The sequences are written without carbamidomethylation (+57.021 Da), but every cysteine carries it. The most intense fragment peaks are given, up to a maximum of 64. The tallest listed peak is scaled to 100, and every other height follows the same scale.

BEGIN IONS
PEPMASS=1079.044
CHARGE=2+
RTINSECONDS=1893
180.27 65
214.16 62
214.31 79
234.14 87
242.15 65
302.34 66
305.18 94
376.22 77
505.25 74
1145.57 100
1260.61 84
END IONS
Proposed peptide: QIAEQKQADLNANDIEAASK
Conf.: fairly high, 90%
Chemical formula: C89H149N27O35 | Calculated mass: 2156.0709 Da | Share of listed intensity explained: 75% | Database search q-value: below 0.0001 | Order taken from the database: Q1-I2, A3-A8, L10-I15, S19-K20
Fragment matches:
1145.57 y11
305.18 y3
234.14 y2
1260.61 y12
376.22 y4
505.25 y5
242.15 b2
214.16 a2

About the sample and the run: Material from Microbacterium sp. was analysed. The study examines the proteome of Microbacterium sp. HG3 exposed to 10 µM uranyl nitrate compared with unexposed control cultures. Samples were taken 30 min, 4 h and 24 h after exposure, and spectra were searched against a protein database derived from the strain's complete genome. The sample: strain: HG3. Proteins were digested with trypsin. The data come from Q Exactive HF.